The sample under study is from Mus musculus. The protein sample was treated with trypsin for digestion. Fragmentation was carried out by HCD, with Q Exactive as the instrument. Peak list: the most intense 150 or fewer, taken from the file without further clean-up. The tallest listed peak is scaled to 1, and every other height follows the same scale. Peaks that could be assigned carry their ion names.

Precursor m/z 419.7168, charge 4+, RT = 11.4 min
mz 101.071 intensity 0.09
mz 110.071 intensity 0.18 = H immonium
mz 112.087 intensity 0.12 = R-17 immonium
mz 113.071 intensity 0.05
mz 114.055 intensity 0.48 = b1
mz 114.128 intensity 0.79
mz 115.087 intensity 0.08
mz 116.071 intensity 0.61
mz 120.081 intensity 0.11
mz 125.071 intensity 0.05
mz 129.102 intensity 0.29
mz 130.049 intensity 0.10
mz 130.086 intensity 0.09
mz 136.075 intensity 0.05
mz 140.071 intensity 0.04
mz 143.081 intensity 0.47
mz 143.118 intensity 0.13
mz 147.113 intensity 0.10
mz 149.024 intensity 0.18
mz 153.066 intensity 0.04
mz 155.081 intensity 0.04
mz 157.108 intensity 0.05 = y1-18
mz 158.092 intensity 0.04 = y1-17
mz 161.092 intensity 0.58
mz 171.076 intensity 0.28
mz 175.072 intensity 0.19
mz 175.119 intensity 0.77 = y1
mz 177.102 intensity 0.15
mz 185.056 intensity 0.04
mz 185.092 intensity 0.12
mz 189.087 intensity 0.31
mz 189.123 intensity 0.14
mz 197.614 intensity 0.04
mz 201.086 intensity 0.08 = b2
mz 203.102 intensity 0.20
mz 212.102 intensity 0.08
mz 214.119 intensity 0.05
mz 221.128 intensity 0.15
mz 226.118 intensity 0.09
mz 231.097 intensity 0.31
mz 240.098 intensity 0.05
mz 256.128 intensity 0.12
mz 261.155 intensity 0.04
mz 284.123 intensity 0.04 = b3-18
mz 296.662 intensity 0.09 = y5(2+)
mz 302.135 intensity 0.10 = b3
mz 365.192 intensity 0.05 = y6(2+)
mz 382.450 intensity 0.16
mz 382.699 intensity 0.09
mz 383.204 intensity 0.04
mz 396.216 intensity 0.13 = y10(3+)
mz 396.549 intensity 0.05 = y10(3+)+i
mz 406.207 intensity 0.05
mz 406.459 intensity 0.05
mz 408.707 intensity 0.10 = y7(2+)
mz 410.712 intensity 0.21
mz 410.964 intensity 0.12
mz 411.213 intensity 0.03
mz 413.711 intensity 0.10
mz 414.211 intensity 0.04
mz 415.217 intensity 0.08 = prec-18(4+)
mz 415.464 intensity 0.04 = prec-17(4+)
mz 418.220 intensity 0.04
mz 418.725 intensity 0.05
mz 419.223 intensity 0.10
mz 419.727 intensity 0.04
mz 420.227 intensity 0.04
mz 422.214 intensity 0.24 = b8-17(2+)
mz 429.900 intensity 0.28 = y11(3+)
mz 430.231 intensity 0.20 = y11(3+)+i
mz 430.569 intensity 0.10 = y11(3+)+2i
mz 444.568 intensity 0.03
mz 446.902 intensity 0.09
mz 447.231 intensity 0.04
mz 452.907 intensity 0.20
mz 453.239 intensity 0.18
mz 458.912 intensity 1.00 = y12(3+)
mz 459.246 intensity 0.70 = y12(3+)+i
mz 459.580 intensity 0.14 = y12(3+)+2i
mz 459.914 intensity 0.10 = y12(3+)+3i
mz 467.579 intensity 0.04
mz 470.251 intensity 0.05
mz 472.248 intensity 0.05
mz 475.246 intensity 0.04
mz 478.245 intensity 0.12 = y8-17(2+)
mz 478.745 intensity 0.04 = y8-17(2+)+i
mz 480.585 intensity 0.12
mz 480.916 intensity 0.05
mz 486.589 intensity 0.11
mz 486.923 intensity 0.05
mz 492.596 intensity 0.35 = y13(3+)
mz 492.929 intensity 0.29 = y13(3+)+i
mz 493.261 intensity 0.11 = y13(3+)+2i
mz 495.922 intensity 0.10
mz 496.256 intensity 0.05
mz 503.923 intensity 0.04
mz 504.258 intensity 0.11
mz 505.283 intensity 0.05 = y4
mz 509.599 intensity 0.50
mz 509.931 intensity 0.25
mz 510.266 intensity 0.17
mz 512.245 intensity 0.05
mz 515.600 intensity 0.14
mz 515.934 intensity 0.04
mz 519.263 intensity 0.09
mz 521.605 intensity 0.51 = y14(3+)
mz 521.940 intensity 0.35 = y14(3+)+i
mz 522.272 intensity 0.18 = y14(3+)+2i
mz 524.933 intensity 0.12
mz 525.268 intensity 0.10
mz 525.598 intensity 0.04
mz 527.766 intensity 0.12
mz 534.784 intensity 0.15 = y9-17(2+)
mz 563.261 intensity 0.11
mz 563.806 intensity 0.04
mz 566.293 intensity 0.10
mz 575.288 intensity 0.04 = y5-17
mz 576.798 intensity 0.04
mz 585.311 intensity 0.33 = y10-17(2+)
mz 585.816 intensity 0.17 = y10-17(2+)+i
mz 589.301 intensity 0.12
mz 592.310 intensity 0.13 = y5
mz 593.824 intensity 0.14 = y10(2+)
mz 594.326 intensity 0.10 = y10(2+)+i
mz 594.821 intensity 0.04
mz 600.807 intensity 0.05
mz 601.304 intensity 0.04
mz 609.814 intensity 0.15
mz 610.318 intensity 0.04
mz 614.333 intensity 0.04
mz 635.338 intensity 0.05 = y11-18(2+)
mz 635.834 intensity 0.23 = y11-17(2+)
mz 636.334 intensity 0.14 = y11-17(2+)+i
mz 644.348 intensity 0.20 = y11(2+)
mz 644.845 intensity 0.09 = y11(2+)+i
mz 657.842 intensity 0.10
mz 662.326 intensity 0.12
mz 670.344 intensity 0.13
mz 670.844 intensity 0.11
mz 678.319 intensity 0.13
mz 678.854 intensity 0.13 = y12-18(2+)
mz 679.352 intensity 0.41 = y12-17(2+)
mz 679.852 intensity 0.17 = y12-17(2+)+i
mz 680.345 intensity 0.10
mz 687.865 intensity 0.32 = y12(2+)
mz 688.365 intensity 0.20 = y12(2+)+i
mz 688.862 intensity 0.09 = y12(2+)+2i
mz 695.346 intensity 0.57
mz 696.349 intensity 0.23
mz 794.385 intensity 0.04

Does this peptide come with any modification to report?
Yes, specifically acetylation on the N-terminus.

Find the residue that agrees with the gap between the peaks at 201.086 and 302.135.
The step is 101.049; threonine (T) has residue mass 101.048 and matches it.

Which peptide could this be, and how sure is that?
[+42.0106]-ASTSTTIRSHSSSRR 0.99